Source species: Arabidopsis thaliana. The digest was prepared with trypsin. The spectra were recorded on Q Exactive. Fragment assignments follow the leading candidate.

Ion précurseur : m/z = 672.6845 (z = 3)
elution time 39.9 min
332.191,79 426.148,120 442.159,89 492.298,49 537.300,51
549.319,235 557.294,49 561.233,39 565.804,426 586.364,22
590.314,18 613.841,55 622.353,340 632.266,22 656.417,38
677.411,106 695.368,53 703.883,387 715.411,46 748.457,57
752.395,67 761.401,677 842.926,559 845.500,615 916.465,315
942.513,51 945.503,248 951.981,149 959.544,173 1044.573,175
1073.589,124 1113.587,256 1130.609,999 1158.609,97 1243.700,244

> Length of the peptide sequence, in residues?
18 residues long.

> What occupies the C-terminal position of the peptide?
It is arginine (R).

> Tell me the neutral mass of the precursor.
Multiplying (m/z − 1.00728) by 3 gives a neutral mass of 2015.032 Da.

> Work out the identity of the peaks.
* 332.191 = b3
* 442.159 = int. YDY
* 492.298 = y4
* 537.300 = y10++
* 549.319 = y5
* 557.294 = y11-NH3++
* 565.804 = y11++
* 613.841 = y12-NH3++
* 622.353 = y12++
* 677.411 = y6
* 695.368 = y13-NH3++
* 703.883 = y13++
* 748.457 = y7
* 752.395 = y14-H2O++
* 761.401 = y14++
* 842.926 = y15++
* 845.500 = y8
* 916.465 = y16++
* 942.513 = y9-NH3
* 951.981 = y17++
* 959.544 = y9
* 1073.589 = y10
* 1113.587 = y11-NH3
* 1130.609 = y11
* 1243.700 = y12

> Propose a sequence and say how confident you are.
LAFYDYIGNNPAKGGLFR
Probability correct: 0.99

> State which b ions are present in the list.
b3.

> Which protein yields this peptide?
Photosystem II CP47 reaction center protein (psbB, P56777), residues 309 to 326.